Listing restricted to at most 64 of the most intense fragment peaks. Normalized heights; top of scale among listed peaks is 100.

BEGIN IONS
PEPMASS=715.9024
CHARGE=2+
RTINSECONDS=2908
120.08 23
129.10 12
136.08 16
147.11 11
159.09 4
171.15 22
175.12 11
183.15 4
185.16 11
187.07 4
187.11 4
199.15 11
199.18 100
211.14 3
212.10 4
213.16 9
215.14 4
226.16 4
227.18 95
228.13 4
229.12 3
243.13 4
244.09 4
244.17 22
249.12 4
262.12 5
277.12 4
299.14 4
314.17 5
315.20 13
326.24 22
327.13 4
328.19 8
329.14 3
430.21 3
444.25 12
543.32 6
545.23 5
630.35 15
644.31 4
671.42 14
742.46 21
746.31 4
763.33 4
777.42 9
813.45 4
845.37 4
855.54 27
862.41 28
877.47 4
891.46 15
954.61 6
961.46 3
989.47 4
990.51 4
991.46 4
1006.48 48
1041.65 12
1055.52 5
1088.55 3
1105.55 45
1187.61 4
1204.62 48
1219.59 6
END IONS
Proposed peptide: LIVVDNFSVEAPK, high, 99%
Molecular formula: C66H107N15O20
Calculated monoisotopic mass: 1429.7817 Da
Precursor error: +6.0 ppm
Intensity explained: 69%
Backbone bonds with an ion: 11 of 12
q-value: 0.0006
Precursor neutral mass: 1429.790 Da
Marked peaks:
m/z 120.08: Imm-F
m/z 129.10: y1-H2O
m/z 147.11: y1
m/z 171.15: VV-CO internal
m/z 185.16: IV-CO internal
m/z 187.11: SV internal
m/z 199.15: VV internal
m/z 199.18: a2
m/z 213.16: IV internal
m/z 226.16: y2-H2O
m/z 227.18: b2
m/z 229.12: VE internal
m/z 244.17: y2
m/z 262.12: NF internal
m/z 314.17: VVD internal
m/z 315.20: y3
m/z 326.24: b3
m/z 329.14: VDN internal
m/z 444.25: y4
m/z 543.32: y5
m/z 630.35: y6
m/z 777.42: y7
m/z 891.46: y8
m/z 1006.48: y9
m/z 1105.55: y10
m/z 1204.62: y11

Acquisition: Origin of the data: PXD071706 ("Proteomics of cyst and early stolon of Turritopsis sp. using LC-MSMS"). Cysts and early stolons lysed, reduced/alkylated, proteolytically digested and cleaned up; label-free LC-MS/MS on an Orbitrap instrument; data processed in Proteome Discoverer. For digestion, trypsin was used. The spectra come from LTQ Orbitrap, and fragmentation was by HCD.